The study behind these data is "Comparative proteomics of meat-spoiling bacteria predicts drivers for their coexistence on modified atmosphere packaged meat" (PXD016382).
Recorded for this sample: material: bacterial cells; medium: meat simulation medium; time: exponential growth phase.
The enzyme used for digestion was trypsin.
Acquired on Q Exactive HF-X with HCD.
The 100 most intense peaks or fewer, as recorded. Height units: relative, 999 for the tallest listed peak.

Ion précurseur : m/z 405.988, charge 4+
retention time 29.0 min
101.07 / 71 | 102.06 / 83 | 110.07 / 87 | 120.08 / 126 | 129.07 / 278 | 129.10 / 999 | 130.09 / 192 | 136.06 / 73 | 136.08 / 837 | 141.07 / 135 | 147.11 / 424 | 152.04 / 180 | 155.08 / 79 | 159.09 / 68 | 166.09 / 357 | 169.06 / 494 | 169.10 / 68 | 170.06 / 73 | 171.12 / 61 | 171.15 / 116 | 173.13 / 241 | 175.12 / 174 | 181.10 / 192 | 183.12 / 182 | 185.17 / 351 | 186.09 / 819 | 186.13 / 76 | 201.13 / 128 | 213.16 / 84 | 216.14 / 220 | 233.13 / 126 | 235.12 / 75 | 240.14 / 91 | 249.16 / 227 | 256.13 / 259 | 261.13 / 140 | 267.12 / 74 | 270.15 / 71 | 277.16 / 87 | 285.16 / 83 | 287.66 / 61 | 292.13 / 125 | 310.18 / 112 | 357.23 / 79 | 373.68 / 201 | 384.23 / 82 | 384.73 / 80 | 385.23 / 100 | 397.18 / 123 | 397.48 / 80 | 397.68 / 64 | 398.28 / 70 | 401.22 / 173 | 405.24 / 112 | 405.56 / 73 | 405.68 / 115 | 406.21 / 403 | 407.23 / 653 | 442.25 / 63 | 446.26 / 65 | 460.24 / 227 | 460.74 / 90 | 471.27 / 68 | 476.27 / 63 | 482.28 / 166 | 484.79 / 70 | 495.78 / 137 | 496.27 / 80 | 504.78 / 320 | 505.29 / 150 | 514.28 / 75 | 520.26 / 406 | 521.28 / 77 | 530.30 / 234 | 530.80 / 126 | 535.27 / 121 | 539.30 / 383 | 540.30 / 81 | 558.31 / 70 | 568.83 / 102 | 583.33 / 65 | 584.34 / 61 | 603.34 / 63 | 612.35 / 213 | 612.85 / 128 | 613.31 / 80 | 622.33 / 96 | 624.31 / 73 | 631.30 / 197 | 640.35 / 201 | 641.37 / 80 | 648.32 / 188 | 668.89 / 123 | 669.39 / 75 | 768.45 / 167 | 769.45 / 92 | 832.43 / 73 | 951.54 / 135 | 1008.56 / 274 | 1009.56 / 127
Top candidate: GQVLSKPGTITPH(cam)TK - 70%
Neutral mass: 1619.923 Da
Peaks accounted for: Q immonium 101.07, H immonium 110.07, y1-H2O 129.10, y1-NH3 130.09, y1 147.11, b2-NH3 169.06, b2 186.09, int(PGT) 256.13, y4²⁺ 270.15, b3 285.16, b8²⁺ 384.23, y3 442.25, y12³⁺ 446.26, y9-H2O²⁺ 495.78, y9-NH3²⁺ 496.27, y9²⁺ 504.78, y9²⁺ iso1 505.29, y4 539.30, y4 iso1 540.30, y10²⁺ 568.83, y11-H2O²⁺ 603.34, y11²⁺ 612.35, y11²⁺ iso1 612.85, y5-H2O 622.33, y5 640.35, y12²⁺ 668.89, y12²⁺ iso1 669.39, y9 1008.56, y9 iso1 1009.56